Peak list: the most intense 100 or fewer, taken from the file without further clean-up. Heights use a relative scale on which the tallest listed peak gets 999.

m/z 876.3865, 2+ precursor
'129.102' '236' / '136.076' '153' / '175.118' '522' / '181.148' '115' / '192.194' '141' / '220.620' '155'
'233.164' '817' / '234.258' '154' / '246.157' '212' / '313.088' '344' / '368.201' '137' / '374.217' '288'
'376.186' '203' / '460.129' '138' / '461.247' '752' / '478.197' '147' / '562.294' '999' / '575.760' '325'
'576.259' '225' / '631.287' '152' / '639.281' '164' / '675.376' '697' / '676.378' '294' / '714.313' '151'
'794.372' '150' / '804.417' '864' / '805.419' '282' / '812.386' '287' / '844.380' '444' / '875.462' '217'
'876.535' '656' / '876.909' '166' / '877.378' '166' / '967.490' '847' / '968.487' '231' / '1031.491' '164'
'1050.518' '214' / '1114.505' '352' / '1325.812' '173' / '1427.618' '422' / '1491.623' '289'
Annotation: 175.12 y(1) +R, 246.16 y(2) +A, 374.22 y(3) +Q, 461.25 y(4) +S, 562.29 y(5) +T, 675.38 y(6) +L, 804.42 y(7) +E, 967.49 y(8) +Y, 1114.51 y(9) +M[Oxidation], 631.29 y(10)^2+ +M[Oxidation], 1491.62 y(12) +DD, 376.19 b(3) +LFD, 1050.52 y(9)-CH4SO, 1427.62 y(12)-CH4SO, 233.16 a(2), 844.38 prec-CH4SO^2+, 136.08 imm(Y), 676.38 y(6) isotope, 805.42 y(7) isotope, 968.49 y(8) isotope
Potential peptides: {"LFDDM[Oxidation]M[Oxidation]YELTSQAR": 0.99}
PTMs: oxidation on M5 and oxidation on M6; Calculated monoisotopic mass: 1750.7542 Da; Precursor mass error: +2.4 ppm; Bond coverage: 12 of 13; From protein: FIGNL1-interacting regulator of recombination and mitosis (FIRRM, Q9NSG2); Order not shown by the fragments: L1-F2

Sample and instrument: The sample was taken from Homo sapiens. The experiment used Q Exactive as its mass spectrometer.